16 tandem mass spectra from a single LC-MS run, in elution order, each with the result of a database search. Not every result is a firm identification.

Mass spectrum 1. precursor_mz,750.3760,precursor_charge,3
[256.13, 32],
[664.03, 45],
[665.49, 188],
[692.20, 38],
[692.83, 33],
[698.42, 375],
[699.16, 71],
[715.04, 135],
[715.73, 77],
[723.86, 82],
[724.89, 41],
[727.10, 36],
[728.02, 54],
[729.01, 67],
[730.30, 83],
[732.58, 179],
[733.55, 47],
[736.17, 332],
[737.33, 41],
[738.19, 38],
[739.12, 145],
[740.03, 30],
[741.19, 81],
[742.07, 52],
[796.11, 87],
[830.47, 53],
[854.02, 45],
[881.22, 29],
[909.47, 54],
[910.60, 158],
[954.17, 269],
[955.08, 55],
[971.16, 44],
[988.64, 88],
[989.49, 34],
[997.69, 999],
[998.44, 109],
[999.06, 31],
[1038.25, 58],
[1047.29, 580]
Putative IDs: {"(carb)-IVSSNDVGHDEYSTQSLVKK": "very low"}
Peak annotations:
y18++: 997.69
y19++: 1047.29
y19+++: 698.42
y17++: 954.17
y18+++: 665.49
y16++: 910.60
b13-H2O++: 715.04
y14++: 796.11
a7: 730.30
b13++: 723.86
b7-NH3: 741.19
b2: 256.13

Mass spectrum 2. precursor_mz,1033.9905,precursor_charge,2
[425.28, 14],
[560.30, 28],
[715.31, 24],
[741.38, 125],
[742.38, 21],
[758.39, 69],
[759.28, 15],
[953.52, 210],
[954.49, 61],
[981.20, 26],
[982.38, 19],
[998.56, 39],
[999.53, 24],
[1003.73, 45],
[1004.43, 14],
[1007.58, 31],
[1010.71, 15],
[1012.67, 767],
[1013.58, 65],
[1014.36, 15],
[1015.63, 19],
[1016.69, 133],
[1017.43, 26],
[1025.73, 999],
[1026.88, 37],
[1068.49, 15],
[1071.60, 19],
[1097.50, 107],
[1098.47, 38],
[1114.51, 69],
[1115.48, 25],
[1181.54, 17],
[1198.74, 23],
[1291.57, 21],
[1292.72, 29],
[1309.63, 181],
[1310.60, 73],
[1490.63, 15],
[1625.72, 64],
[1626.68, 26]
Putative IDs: {"(carb)-RIEGSGDQIDTYELSGGAR": "low"}
Peak annotations:
y9: 953.52
y12: 1309.63
b7-NH3 or y14++: 741.38
b10-NH3: 1097.50
y12 isotope: 1310.60
b7: 758.39
b10: 1114.51
y16: 1625.72
y9 isotope: 954.49
b10-NH3 isotope: 1098.47
y12-NH3: 1292.72
y6: 560.30
y16 isotope: 1626.68
b10 isotope: 1115.48
y12-H2O: 1291.57
y11: 1181.54
y10: 1068.49
b7 isotope: 759.28
b13-NH3: 1490.63
b3-NH3: 425.28

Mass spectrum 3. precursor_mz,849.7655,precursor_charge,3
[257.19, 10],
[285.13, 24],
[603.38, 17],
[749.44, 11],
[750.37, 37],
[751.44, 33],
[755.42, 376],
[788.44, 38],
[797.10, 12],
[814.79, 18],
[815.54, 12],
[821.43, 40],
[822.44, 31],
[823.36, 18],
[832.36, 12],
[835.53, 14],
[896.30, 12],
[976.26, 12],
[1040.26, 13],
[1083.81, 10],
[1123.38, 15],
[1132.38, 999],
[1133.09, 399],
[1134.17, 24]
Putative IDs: {"(carb)-AAVPSGASTGIYEALELRDGDKQR": "very low"}
Peak annotations:
y21++: 1132.38
y21+++: 755.42

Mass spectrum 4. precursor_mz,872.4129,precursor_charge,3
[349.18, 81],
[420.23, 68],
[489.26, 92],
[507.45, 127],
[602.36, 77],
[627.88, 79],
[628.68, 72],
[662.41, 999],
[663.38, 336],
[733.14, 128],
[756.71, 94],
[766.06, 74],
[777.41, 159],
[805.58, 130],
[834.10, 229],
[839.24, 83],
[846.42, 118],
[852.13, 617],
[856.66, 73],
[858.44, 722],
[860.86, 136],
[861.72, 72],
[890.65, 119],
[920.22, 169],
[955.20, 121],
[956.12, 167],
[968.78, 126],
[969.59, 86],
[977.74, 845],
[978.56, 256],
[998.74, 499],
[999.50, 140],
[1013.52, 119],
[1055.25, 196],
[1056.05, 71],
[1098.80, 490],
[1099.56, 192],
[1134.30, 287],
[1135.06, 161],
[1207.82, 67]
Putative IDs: {"(carb)-GTFASLSELHC(cam)DKLHVDPENFR": "high"}
Precursor error: -2.5 ppm; Matched intensity: 74%; Order not shown by the fragments: H10-D12, K13-L14, H15-V16, P18-R22
Peak annotations:
y5: 662.41
b17++: 977.74
y7-H2O: 858.44
y16++: 998.74
y18++: 1098.80
y5 isotope: 663.38
y19++: 1134.30
y13++: 834.10
y17++: 1055.25
b16++: 920.22
y6: 777.41
y20+++: 805.58
y18+++: 733.14
b5 or y8++: 507.45
b17-H2O++: 968.78
y15++: 955.20
y14++: 890.65
y8: 1013.52
y19+++ or y12-H2O++: 756.71
b5-H2O: 489.26
y21+++: 839.24
b3: 349.18
y10++: 627.88
b6-H2O: 602.36
b4: 420.23
y20++: 1207.82

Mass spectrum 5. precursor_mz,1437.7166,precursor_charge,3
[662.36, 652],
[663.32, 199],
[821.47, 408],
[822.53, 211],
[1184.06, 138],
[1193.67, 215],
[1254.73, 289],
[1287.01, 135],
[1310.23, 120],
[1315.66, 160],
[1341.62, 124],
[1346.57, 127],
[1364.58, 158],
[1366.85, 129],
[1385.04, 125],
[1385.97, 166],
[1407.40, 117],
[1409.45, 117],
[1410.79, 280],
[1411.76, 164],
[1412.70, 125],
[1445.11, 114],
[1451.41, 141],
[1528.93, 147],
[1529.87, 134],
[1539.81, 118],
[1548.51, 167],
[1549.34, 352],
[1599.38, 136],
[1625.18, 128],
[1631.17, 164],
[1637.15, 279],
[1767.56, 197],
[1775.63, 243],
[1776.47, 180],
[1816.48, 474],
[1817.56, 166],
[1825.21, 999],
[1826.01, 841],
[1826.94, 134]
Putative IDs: {"VITAFNDGLNHLDSLKGTFASLSELHC(cam)DKLHVDPENFR selected as M+1": "low"}
Peak annotations:
b33++: 1825.21
y5: 662.36
y10: 1254.73
b13: 1410.79
y31++: 1775.63
y5 isotope: 663.32
b32++: 1767.56
b13 isotope: 1411.76
b28++: 1528.93
y31+++: 1184.06
y22++: 1287.01
y36+++: 1366.85
y24++: 1407.40

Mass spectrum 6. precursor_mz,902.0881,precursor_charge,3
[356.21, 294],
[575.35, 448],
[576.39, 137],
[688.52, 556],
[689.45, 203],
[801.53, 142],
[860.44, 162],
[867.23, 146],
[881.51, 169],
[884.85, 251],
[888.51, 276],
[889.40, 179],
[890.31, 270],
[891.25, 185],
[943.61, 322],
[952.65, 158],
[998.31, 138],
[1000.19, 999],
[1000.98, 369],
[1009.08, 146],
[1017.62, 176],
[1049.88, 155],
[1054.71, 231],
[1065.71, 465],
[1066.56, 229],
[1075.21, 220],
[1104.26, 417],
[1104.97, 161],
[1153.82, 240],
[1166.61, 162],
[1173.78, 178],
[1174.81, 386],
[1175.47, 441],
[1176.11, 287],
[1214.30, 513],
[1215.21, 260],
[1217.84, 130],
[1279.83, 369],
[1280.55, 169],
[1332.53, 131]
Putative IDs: {"(carb)-KAIPAGC(cam)GDEEEEEEESILDTVLK": "very low"}
Peak annotations:
b18-H2O++: 1000.19
y6: 688.52
b22-H2O++: 1214.30
b19++: 1065.71
y5: 575.35
y21++: 1175.47
b23++: 1279.83
b17-H2O++: 943.61
b3: 356.21
y8: 888.51
y6 isotope: 689.45
y8 isotope: 889.40
b21++: 1173.78
y9: 1017.62
b17++: 952.65
b18++: 1009.08
y7: 801.53
y5 isotope: 576.39

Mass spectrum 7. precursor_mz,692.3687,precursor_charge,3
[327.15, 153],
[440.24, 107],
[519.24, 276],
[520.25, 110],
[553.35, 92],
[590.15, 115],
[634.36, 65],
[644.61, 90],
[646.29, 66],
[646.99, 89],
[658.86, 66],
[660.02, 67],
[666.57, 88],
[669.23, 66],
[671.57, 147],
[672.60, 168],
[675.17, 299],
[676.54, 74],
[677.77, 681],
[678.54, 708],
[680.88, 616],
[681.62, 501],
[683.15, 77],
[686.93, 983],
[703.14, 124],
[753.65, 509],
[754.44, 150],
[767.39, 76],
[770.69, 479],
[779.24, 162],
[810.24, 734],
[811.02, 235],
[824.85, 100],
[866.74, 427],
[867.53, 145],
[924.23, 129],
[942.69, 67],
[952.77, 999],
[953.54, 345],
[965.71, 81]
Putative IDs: {"(carb)-KGDILTLLNSTNKDWWK": "moderate", "K(carb)GDILTLLNSTNKDWWK": "very low"}
Same sequence; the site is what is uncertain.
Protein match: Spectrin alpha chain, non-erythrocytic 1 (Sptan1, P16546)
Peak annotations for the first candidate:
y16++: 952.77
y13++: 810.24
y12++: 753.65
y14++: 866.74
y3: 519.24
b14++: 779.24
b6: 671.57
y15++: 924.23
y11++: 703.14
y9++: 590.15
y3 isotope: 520.25
b4-NH3 or b8-H2O++: 440.24
b5-NH3: 553.35
b7-NH3: 767.39
y10++: 646.29
y4: 634.36

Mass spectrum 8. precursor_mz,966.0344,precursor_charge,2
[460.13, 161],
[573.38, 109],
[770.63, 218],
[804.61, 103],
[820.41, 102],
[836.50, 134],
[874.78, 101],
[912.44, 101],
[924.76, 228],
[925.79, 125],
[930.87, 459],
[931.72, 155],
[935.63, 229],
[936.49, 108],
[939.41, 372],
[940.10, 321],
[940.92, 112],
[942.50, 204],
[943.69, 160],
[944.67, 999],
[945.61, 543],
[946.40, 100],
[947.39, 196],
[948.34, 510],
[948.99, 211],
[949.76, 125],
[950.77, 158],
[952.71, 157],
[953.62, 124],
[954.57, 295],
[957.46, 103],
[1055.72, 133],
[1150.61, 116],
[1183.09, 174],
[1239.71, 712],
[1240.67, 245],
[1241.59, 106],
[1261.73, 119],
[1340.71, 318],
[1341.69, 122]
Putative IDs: {"(carb)-TFVSITPAEVGVLVGKDR": "very low"}
Peak annotations:
y12: 1239.71
y13: 1340.71
y12 isotope: 1240.67
y9: 942.50
b4-H2O: 460.13
y13 isotope: 1341.69
b5-H2O: 573.38
y16++: 820.41

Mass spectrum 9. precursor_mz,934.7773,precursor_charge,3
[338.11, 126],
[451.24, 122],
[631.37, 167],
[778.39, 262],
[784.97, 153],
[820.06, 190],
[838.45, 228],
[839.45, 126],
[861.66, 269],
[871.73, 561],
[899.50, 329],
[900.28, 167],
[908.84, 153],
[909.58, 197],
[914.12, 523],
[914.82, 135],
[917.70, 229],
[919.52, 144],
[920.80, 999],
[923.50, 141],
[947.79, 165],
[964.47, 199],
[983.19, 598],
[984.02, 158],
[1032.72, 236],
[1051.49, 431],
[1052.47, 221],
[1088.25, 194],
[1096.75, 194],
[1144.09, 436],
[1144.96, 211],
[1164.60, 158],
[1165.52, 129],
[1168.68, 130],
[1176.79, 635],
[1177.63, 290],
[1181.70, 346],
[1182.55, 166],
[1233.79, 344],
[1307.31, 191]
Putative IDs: {"(carb)-FFLC(cam)QVAGDAKDKDISWFSPNGEK": "high"}
Precursor error: -0.7 ppm; Matched intensity: 50%; Protein match: Neural cell adhesion molecule 1 (Ncam1, P13595); Order not shown by the fragments: G8-D9, A10-D14, S19-K24
Peak annotations:
y21++: 1176.79
y18++: 983.19
y23+++: 871.73
y9: 1051.49
y15++: 861.66
y7: 778.39
y19++: 1032.72
b6: 838.45
y9 isotope: 1052.47
y8: 964.47
b7: 909.58
y20++: 1096.75
b14++: 820.06
y6: 631.37
y17++: 947.79
y10: 1164.60
y21+++: 784.97
y10 isotope: 1165.52
b6 isotope: 839.45
b2: 338.11
b3: 451.24

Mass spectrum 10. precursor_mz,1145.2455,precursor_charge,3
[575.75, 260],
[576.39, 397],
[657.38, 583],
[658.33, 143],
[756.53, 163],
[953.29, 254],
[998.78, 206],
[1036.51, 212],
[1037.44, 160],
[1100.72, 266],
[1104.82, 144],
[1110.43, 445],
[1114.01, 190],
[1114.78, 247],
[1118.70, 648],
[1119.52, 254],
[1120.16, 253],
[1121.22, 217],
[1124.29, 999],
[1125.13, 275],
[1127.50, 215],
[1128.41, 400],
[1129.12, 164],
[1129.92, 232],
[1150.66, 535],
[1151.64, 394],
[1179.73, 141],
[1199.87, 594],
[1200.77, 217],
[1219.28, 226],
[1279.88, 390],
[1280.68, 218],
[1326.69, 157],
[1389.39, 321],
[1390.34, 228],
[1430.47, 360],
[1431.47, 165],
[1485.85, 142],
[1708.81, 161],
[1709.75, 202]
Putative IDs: unknown

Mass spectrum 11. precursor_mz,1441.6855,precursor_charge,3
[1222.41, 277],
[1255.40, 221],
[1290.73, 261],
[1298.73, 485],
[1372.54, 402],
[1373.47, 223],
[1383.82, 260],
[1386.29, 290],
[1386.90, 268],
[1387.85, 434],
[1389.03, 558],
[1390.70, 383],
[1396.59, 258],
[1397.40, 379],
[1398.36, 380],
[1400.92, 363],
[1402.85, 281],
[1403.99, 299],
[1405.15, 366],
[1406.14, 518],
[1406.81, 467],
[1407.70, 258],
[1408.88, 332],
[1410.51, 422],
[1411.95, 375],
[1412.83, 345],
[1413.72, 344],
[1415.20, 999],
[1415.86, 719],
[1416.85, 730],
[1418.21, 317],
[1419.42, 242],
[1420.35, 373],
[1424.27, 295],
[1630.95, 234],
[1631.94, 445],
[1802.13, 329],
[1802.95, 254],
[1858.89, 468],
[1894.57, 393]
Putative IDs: {"LC(cam)YVALDFEQ(deam)EMATAASSSSLEKSYELPDGQVITIGNER": "very low"}
Peak annotations:
y12: 1298.73
y34++: 1858.89
y35++: 1894.57
y13: 1411.95
y13 isotope: 1412.83
b10-H2O: 1222.41
y24++: 1290.73
y23++: 1255.40

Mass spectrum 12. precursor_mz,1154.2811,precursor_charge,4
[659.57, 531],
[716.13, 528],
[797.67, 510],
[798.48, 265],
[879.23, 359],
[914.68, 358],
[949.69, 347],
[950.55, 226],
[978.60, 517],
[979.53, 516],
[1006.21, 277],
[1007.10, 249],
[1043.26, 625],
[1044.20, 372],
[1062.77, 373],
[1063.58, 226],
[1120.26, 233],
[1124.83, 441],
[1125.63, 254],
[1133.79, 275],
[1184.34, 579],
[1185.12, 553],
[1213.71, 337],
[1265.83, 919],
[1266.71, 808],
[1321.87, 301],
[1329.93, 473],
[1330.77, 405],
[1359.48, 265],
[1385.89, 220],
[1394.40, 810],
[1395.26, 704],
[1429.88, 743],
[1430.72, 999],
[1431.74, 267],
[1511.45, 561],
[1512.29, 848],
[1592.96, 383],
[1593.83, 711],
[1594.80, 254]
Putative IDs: {"(carb)-RHPYFYAPELLYYAEQYNEILTQC(cam)C(cam)AEADKESC(cam)LTPK": "very low"}
Peak annotations:
b11: 1430.72
y21++: 1265.83
y23++: 1394.40
y24++: 1429.88
b12: 1593.83
b16++: 1043.26
y20++: 1184.34
y25++: 1511.45
b10++: 659.57
b11++: 716.13
b7: 978.60
b12++: 797.67
y22++: 1329.93
b17++: 1124.83
y26++: 1592.96
y18++: 1062.77
b13++: 879.23
b14++: 914.68
y16++: 949.69
y17++: 1006.21
b11 isotope: 1431.74
b21++: 1359.48
b12 isotope: 1594.80

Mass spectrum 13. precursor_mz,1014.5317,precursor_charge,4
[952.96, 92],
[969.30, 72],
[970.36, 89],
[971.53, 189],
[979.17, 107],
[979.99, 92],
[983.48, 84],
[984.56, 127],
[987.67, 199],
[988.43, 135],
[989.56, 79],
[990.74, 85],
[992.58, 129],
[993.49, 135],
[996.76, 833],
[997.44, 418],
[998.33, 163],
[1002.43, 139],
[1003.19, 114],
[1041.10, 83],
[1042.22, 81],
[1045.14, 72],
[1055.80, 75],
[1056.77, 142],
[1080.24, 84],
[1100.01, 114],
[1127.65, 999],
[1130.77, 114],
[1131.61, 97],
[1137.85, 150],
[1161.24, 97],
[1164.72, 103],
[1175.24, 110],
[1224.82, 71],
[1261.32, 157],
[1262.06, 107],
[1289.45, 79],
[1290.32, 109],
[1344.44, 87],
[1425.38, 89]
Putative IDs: not identified

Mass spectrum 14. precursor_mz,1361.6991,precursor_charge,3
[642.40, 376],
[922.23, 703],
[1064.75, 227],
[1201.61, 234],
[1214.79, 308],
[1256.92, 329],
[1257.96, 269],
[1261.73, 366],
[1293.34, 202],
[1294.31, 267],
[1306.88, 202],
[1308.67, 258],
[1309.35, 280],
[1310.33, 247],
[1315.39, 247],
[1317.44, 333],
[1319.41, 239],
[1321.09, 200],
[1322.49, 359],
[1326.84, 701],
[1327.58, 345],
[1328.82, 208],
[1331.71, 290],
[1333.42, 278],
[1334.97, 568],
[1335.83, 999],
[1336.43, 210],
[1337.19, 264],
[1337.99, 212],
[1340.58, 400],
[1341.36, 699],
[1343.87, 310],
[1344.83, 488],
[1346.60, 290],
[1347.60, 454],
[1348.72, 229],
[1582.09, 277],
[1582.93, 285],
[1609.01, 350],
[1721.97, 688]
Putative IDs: {"(carb)-VLTPTQVMNRPSSISWDGLDPGKLYTLVLTDPDAPSR": "very low"}
Peak annotations:
y17++: 922.23
y6: 642.40
y24++: 1315.39
y20++: 1064.75

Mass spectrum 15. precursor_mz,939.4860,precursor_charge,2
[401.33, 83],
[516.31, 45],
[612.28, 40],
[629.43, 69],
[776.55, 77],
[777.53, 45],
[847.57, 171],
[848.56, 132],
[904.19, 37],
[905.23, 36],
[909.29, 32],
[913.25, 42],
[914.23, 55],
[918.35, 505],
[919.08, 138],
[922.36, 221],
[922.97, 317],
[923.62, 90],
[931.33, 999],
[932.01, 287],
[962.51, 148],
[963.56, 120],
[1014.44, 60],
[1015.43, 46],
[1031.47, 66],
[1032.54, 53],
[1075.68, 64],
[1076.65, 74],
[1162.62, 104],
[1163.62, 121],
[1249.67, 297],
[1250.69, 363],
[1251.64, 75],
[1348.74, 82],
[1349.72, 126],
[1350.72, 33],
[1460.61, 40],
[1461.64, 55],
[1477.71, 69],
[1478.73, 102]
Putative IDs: {"(carb)-KNDEVSSLDAFLDLIR": "moderate"}
Peak annotations:
precursor-NH3++: 931.33
y11: 1249.67
y7: 847.57
y8: 962.51
y10: 1162.62
y3: 401.33
y12: 1348.74
y6: 776.55
y5: 629.43
b13: 1477.71
b9: 1031.47
y9: 1075.68
b9-NH3: 1014.44
b9 isotope: 1032.54
b9-NH3 isotope: 1015.43
y4: 516.31
y6 isotope: 777.53
b13-NH3: 1460.61
b5-NH3: 612.28

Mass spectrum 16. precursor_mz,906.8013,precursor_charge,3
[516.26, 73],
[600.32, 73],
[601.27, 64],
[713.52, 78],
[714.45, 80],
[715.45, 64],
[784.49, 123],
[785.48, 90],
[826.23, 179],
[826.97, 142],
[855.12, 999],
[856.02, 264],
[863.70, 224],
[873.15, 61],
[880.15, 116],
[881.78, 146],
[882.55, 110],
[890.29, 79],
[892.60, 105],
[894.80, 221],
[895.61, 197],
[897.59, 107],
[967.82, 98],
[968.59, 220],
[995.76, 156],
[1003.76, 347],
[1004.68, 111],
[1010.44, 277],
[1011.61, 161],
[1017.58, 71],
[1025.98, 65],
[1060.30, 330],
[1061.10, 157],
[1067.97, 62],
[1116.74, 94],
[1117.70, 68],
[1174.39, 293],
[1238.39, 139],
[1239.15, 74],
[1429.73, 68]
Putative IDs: {"(carb)-SLQDIIAILGMDELSEEDKLTVSR": "very low"}
Peak annotations:
y15++: 855.12
y18++: 1003.76
y19++: 1060.30
y21++: 1174.39
b9: 1010.44
y23+++: 863.70
y22+++ or y14++: 826.23
b9 isotope: 1011.61
y22++: 1238.39
b7: 784.49
b8: 897.59
y17++: 967.82
y20++: 1116.74
b6: 713.52
b5: 600.32

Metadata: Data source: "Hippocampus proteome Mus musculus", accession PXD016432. Sample origin: Mus musculus. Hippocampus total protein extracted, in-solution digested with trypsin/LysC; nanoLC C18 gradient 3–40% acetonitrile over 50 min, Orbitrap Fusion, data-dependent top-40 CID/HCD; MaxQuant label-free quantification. Protein digestion was performed with trypsin. Acquisition details: instrument Orbitrap Fusion ETD, fragmentation CID. Expect fragment mass errors of up to 0.5 m/z.